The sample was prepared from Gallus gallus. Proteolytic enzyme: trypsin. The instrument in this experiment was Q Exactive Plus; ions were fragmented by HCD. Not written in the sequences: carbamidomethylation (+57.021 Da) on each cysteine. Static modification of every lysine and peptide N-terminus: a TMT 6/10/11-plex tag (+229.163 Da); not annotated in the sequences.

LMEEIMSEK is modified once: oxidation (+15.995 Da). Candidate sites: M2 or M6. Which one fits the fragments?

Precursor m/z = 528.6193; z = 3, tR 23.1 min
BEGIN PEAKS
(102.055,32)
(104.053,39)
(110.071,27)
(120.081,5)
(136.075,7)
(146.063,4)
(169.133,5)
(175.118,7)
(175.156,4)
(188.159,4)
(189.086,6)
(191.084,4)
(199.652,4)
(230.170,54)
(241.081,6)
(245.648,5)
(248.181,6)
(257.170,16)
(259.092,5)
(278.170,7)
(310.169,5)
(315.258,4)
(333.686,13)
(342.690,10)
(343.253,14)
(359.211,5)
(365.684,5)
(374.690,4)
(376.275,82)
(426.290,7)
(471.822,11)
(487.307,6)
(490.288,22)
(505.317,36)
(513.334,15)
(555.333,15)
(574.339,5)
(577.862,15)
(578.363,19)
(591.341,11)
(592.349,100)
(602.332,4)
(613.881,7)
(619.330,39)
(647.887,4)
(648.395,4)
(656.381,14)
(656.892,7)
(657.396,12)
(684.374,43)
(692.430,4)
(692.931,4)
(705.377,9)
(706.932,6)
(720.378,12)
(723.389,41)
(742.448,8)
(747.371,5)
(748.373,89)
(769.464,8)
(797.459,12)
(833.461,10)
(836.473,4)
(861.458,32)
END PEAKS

The assignment to M2 agrees with b3 at 619.330, y4 at 723.389 and b4 at 748.373, while the assignment to M6 does not. The modification resides on M2; written in full, LM[+15.9949]EEIMSEK.

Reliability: 99%
Fragment annotation:
376.275 y1
505.317 y2
592.349 y3
723.389 y4
836.473 y5
343.253 b1
490.288 b2
619.330 b3
748.373 b4
861.458 b5
487.307 y2-H2O
574.339 y3-H2O
705.377 y4-H2O
426.290 b2-CH4SO
555.333 b3-CH4SO
684.374 b4-CH4SO
797.459 b5-CH4SO
315.258 a1
591.341 a3
720.378 a4
833.461 a5
241.081 int. EE-H2O
259.092 int. EE
102.055 immonium E
104.053 immonium M
230.170 cleaved tag